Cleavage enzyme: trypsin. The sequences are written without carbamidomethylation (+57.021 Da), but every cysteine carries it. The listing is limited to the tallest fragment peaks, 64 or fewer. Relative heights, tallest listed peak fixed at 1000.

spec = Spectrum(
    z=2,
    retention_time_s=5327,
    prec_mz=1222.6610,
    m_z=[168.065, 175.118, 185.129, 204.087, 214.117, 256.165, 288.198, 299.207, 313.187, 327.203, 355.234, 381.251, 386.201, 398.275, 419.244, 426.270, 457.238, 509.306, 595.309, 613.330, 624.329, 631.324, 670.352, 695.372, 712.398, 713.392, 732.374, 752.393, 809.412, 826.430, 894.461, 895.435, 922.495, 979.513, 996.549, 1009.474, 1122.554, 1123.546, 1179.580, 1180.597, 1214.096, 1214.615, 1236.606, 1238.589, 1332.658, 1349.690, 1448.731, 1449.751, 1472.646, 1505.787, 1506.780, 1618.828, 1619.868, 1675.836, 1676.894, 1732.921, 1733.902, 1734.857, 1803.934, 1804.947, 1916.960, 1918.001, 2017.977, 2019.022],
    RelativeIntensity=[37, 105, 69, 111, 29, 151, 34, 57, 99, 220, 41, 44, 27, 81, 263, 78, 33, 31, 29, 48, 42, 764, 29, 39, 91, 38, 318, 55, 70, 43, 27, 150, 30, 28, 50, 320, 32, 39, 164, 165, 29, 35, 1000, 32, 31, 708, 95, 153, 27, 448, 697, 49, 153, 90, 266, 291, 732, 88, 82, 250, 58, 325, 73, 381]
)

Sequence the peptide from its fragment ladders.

With m/z 1222.6610 and charge 2+, the precursor has a neutral mass of 2443.307 Da.

y ladder (C-terminus first), start = water + proton (19.018):
y1 175.118: +156.100 = R
y2 288.198: +113.080 = L/I
y3 419.244: +131.046 = M
y5 631.324: +212.080 = possibly D + P
y6 732.374: +101.050 = T
y7 895.435: +163.061 = Y
y8 1009.474: +114.039 = N
y9 1122.554: +113.080 = L/I
y10 1179.580: +57.026 = G
y11 1236.606: +57.026 = G
y12 1349.690: +113.084 = L/I
y? 1505.787: +156.097 = possibly R, or G + V
y? 1732.921: +227.134 = possibly A + R, or L/I + N, or Q + V
y? 1918.001: +185.080 = possibly A + N, or G + Q
Final y -> MH+: 526.31 = a gap that this step does not resolve

The b ladder begins at 1.007 (a proton) and is read from the N-terminus:
b2 185.129: +184.122 = possibly A + L/I
b3 256.165: +71.036 = A
b4 327.203: +71.038 = A
b5 426.270: +99.067 = V
b? 712.398: +286.128 = a gap that this step does not resolve
b? 826.430: +114.032 = maybe N, or G + G
b? 996.549: +170.119 = possibly A + V, or G + L/I

Joining the ladders at b 426.270 and y 1918.001: 101.05 = T
Joining the ladders at b 826.430 and y 1505.787: 113.11 = L/I
Joining the ladders at b 996.549 and y 1505.787: 57.01 = G
Joining the ladders at b 996.549 and y 1349.690: 99.08 = V

Result: [184.122]AAVT[185.080][114.032]LGVLGGLNYT[212.080]MLR, incomplete where a mass is shown. Leu and Ile weigh the same, so both are written L.

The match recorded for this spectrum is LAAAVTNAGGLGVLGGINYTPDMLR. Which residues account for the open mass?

184.122 = LA (calculated 184.121)
185.080 = NA (calculated 185.080)
114.032 = GG (calculated 114.043)
212.080 = PD (calculated 212.080)
Whole peptide: calculated 2443.289 Da, measured 2443.307.

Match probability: 90%
Ions assigned: 175.118: y1 | 185.129: b2 | 214.117: int. AAA | 256.165: b3 | 288.198: y2 | 299.207: a4 | 313.187: int. AAAV | 327.203: b4 | 386.201: int. AVTN | 398.275: a5 | 419.244: y3 | 426.270: b5 | 509.306: b6-18 | 624.329: b7-17 | 631.324: y5 | 695.372: b8-17 | 712.398: b8 | 732.374: y6 | 752.393: b9-17 | 809.412: b10-17 | 826.430: b10 | 895.435: y7 | 922.495: b11-17 | 979.513: b12-17 | 996.549: b12 | 1009.474: y8 | 1122.554: y9 | 1179.580: y10 | 1236.606: y11 | 1332.658: y12-17 | 1349.690: y12 | 1505.787: y14 | 1506.780: y14 iso1 | 1732.921: y17 | 1803.934: y18 | 1918.001: y19 | 2019.022: y20